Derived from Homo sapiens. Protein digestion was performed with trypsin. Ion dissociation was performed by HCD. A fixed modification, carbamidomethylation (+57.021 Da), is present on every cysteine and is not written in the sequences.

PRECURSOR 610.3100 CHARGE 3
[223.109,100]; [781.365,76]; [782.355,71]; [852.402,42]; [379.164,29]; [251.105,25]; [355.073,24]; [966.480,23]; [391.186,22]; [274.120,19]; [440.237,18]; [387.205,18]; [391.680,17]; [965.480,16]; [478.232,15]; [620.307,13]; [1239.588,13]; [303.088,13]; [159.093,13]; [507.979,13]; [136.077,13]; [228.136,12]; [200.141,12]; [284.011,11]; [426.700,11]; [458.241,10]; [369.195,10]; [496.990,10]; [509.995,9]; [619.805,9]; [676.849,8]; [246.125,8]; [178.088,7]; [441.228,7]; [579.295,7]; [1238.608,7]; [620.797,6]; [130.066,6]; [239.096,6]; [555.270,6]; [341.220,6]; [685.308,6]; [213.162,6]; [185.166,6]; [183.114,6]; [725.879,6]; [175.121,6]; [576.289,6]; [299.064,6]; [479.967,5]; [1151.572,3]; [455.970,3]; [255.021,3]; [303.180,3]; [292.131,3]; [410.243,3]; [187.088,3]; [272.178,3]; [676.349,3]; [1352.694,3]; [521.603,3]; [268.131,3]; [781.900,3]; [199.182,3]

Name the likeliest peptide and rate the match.
SYQVISWLAPEDHQR [very strong, 99%]

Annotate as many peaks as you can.
223.109 = a2, 781.365 = y6, 852.402 = y7, 379.164 = b3, 251.105 = b2, 391.186 = y6^2+, 274.120 = internal SW, 440.237 = y3, 387.205 = internal ISW, 965.480 = y8, 478.232 = b4, 620.307 = y10^2+ 13C, 159.093 = W immonium, 136.077 = Y immonium, 228.136 = internal QV, 200.141 = internal QV-CO, 426.700 = y7^2+, 458.241 = internal SWLA, 369.195 = internal ISW-H2O, 619.805 = y10^2+, 246.125 = internal SW-CO, 1238.608 = y10, 555.270 = y4, 341.220 = internal QVI, 213.162 = internal VI, 185.166 = internal VI-CO, 725.879 = y12^2+, 175.121 = y1, 576.289 = y9^2+, 1151.572 = y9, 303.180 = y2, 292.131 = internal YQ, 676.349 = y11^2+

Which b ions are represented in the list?
b2, b3 and b4.

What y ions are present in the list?
y1, y2, y3, y4, y6, y7, y8, y9, y10, y11 and y12.

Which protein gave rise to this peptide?
UDP-glucuronosyltransferase 3A2 (UGT3A2, Q3SY77), residues 73 to 87.